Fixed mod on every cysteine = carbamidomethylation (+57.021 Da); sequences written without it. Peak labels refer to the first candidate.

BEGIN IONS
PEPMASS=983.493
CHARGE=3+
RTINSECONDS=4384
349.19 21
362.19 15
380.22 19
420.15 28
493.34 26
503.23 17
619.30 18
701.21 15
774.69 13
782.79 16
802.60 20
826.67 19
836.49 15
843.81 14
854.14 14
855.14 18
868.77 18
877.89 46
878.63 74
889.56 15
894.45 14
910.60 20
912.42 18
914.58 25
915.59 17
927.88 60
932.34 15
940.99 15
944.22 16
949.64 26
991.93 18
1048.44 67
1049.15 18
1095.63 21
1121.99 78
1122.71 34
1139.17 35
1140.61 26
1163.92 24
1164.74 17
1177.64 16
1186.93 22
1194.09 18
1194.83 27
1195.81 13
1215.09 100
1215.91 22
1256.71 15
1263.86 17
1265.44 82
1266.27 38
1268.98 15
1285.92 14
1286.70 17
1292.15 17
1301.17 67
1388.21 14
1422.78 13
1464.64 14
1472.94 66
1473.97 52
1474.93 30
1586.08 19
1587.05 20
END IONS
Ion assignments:
1215.09,y22 2+
1265.44,y23 2+
1121.99,y20 2+
1048.44,y19 2+
927.88,y17 2+
877.89,y16 2+
420.15,b4
493.34,a5
914.58,y8
1095.63,b10
349.19,b3
991.93,y18 2+
503.23,b5-H2O
915.59,y8 isotope
Possible identities: {"YGQATGEFLQVGGIHVVYDISRNPGDR": "90%"}
Chemical formula: C130H198N38O41 | Theoretical neutral mass: 2947.4577 Da | Protein match: 5'-nucleotidase ecto (NT5E, A0AC11AXC4) | Taxon: Ovis aries | Neutral mass: 2947.457 Da

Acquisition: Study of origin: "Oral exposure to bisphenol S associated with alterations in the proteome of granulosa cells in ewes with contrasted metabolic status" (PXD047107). The origin of the sample is Ovis aries. Experimental condition: strain: Ile-de-France; material: granulosa cells from preovulatory follicles; fraction: gel band 1. Proteolytic enzyme: trypsin. Recorded on LTQ Orbitrap Velos. MS2 resolution: low (0.5 m/z tolerance).